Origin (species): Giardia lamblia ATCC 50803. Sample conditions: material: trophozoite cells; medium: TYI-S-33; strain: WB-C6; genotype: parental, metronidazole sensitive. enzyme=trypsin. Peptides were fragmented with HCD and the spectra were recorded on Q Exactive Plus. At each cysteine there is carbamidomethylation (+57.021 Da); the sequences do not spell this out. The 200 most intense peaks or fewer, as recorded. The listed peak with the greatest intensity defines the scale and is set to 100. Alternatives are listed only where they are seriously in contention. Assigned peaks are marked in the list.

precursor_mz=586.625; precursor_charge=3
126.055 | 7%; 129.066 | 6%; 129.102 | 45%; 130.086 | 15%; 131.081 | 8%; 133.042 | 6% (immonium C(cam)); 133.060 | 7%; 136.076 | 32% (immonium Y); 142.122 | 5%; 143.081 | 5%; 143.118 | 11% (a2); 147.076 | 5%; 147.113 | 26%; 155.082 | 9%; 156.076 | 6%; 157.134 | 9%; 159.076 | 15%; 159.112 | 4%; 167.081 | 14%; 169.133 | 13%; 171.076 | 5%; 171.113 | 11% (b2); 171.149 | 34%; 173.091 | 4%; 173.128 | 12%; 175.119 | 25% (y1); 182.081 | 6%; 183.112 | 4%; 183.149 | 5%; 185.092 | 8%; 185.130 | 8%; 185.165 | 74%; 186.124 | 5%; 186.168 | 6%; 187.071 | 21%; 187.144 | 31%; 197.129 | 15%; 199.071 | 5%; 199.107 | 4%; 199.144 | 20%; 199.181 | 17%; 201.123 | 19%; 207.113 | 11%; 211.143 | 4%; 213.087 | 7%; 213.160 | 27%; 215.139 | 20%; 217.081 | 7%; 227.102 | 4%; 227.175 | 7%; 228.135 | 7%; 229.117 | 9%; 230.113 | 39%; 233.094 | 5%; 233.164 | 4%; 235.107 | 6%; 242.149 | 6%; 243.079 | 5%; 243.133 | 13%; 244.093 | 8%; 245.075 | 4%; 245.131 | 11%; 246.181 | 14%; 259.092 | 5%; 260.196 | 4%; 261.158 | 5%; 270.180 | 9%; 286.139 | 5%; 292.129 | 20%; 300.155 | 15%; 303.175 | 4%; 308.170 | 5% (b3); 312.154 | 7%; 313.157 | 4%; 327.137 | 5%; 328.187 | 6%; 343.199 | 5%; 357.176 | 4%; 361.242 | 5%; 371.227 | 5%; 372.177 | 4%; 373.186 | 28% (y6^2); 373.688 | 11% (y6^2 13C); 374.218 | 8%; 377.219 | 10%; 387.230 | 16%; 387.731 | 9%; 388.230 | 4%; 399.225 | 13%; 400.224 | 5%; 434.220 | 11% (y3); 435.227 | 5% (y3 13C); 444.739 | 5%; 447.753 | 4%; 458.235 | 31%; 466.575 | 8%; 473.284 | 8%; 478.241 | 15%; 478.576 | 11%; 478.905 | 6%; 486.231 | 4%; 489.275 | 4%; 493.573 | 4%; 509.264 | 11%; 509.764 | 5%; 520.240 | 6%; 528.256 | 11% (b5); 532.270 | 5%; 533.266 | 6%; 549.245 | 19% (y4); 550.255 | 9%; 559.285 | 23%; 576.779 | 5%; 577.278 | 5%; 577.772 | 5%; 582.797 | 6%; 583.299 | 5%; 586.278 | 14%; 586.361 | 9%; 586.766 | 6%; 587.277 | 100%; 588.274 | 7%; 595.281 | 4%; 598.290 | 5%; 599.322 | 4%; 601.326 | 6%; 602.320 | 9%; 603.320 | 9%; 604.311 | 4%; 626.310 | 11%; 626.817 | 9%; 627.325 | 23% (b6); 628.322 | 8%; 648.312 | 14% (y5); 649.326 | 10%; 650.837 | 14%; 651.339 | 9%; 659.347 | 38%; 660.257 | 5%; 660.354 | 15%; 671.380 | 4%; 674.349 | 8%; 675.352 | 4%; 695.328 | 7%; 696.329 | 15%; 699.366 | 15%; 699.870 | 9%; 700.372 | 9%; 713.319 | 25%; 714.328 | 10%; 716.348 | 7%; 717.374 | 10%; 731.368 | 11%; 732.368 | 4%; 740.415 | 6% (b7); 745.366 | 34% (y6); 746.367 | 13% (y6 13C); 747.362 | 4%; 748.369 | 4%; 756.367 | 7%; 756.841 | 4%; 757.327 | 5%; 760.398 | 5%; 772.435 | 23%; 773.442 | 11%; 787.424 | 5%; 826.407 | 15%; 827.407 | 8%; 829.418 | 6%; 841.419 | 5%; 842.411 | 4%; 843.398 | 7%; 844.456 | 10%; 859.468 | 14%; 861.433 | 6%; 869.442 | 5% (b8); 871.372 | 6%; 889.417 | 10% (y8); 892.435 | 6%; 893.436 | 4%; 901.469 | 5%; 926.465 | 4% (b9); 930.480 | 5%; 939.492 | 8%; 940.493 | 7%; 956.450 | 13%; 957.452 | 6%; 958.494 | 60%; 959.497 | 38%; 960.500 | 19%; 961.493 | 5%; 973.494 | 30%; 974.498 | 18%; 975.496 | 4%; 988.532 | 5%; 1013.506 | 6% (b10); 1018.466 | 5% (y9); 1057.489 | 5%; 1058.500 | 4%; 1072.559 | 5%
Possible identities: {"VAHGYVIEGSPVDCVR": "99%"}
Modified residues: only the fixed ones | Chemical formula: C76H120N22O24S | Taxon: Giardia intestinalis | Measured neutral mass: 1756.853 Da | Order not shown by the fragments: V1-A2, G4-Y5, C14-V15
Likely co-fragmented peptide: VIGEIGEVAAGR, charge 2, m/z 585.83; its peaks: 213.160: b2, 270.180: b3, 303.175: y3, 399.225: b4, 473.284: y5, 659.347: y7, 772.435: y8, 901.469: y9, 958.494: y10